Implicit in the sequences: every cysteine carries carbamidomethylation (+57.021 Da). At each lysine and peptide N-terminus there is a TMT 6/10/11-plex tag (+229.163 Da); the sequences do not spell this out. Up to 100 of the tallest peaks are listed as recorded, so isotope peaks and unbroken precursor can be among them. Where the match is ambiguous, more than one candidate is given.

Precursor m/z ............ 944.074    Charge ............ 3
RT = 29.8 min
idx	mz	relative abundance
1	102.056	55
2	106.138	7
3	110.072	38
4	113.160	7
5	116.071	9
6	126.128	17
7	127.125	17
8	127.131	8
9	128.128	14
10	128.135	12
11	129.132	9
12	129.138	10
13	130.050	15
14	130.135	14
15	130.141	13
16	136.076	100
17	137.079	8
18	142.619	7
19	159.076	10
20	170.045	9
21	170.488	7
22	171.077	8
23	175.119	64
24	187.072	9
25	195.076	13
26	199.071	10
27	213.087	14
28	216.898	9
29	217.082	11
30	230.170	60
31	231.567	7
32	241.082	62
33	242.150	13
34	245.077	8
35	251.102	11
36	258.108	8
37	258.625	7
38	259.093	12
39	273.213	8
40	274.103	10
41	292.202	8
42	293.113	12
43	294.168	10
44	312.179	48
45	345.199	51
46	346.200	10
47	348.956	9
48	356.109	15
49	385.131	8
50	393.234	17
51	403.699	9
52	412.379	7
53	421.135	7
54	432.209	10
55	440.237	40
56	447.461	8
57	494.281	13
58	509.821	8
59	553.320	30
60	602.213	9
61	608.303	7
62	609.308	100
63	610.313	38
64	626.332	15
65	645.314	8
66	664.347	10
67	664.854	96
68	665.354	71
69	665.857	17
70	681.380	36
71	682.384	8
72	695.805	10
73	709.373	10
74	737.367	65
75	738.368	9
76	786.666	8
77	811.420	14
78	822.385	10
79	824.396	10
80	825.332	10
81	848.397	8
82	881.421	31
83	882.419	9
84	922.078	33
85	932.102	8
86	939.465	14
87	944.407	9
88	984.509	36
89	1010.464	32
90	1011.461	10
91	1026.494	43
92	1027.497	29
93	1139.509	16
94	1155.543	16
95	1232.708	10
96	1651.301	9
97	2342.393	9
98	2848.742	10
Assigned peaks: 175.119 y1 +R | 312.179 y2 +H | 440.237 y3 +Q | 553.320 y4 +L | 681.380 y5 +Q | 939.465 y7 +EE | 1026.494 y8 +S | 1155.543 y9 +E | 393.234 b1 +Y | 494.281 b2 +T | 609.308 b3 +D | 737.367 b4 +Q | 824.396 b5 +S | 881.421 b6 +G | 1010.464 b7 +E | 1139.509 b8 +E | 294.168 y2-H2O | 664.347 y5-NH3 | 709.373 a4 | 159.076 internal GE-CO | 187.072 internal GE | 199.071 internal TD-H2O | 217.082 internal TD | 241.082 internal EE-H2O | 242.150 internal QL | 245.077 internal ED | 258.108 internal EQ | 259.093 internal EE | 274.103 internal SGE | 293.113 internal YE | 102.056 E immonium | 110.072 H immonium | 136.076 Y immonium | 230.170 intact tag | 126.128 reporter ion | 127.125 reporter ion | 127.131 reporter ion | 128.128 reporter ion | 128.135 reporter ion | 129.132 reporter ion | 129.138 reporter ion | 130.135 reporter ion | 130.141 reporter ion | 137.079 Y immonium 13C | 610.313 b3 13C | 682.384 y5 13C | 738.368 b4 13C | 882.419 b6 13C | 1011.461 b7 13C | 1027.497 y8 13C
Suggested sequence: YTDQSGEEEEDYESEEQLQHR
Chance of being right: 99%
Modified residues: only the fixed ones; Monoisotopic mass: 2829.2052 Da; Bonds covered: 16 of 20; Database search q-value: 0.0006; Source protein: Ubiquinone biosynthesis protein COQ9, mitochondrial (Coq9, Q8K1Z0); Order taken from the database: E9-Y12

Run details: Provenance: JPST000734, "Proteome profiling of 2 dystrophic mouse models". Biological source: Mus musculus. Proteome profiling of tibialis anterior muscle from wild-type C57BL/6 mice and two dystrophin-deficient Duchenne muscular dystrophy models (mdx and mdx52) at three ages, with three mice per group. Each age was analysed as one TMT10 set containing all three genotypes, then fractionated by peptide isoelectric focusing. Sample conditions: strain: C57BL/6 background; material: tibialis anterior muscle; health: mixed: healthy and Duchenne muscular dystrophy models; time: 80 weeks of age; multiplexed genotypes: wild type, mdx, mdx52 (3 mice each); fraction: IEF fraction 09. The enzyme used for digestion was trypsin. Instrument used: Q Exactive. Fragmentation used: HCD.